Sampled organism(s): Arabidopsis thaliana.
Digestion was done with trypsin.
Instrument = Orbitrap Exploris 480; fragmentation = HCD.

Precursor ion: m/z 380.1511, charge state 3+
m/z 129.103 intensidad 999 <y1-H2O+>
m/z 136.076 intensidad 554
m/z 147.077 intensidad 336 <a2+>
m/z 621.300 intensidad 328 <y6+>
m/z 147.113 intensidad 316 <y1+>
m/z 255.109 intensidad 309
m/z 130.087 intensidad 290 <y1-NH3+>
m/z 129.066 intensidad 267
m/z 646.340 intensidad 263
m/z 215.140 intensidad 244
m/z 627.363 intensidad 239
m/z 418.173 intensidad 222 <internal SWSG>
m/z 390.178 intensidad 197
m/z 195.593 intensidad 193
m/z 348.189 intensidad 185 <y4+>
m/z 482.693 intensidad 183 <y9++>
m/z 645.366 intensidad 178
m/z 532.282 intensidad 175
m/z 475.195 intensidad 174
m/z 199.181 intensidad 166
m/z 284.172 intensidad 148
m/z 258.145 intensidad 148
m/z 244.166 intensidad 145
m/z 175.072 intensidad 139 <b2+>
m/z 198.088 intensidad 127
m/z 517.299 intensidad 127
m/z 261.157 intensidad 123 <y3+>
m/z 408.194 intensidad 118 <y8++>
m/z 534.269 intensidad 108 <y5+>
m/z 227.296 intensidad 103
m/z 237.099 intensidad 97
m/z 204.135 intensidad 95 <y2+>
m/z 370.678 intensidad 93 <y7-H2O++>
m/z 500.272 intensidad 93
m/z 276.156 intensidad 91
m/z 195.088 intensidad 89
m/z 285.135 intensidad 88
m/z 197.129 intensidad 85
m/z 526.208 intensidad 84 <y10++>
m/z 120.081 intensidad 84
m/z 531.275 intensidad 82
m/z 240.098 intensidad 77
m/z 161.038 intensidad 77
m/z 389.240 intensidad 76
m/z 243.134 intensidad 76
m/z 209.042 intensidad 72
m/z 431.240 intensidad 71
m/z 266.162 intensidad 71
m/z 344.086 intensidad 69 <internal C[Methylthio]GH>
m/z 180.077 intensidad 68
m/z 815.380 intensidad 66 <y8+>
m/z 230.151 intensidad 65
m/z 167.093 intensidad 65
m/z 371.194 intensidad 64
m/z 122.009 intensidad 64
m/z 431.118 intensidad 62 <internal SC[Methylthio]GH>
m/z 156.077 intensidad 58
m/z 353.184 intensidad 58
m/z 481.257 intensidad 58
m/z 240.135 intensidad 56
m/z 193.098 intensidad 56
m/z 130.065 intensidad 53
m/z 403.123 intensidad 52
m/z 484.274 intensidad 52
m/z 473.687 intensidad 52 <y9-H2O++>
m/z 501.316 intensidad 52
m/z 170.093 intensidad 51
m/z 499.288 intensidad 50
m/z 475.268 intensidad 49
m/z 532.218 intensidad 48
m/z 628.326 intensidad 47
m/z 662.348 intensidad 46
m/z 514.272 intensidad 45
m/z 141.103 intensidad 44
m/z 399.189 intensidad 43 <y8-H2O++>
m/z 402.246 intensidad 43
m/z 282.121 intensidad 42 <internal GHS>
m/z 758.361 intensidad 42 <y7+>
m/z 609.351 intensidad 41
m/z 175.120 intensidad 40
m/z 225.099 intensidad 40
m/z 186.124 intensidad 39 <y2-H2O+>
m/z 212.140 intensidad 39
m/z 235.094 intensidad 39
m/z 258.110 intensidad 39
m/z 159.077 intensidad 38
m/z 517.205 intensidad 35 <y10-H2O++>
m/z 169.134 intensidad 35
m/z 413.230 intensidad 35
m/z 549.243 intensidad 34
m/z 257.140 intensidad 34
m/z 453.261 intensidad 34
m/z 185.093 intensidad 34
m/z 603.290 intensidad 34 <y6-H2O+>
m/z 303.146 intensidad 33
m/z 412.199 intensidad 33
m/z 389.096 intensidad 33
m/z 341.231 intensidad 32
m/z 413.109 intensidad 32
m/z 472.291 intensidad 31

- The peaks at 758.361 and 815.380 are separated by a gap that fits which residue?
  A difference of 57.019 is observed; it matches glycine (G), residue mass 57.021.

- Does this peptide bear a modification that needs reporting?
  Yes. The peptide carries the following: methylthio (MMTS) blocking on C3.

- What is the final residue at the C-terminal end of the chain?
  Residue: lysine (K).

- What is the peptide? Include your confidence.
  SSC[Methylthio]GHSWSGGK [0.99]

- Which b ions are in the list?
  b2.

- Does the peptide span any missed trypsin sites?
  No.

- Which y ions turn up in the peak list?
  y1, y2, y3, y4, y5, y6, y7, y8, y9 and y10.

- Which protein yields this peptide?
  Filaggrin-2 (FLG2, Q5D862, Homo sapiens), residues 184 to 194.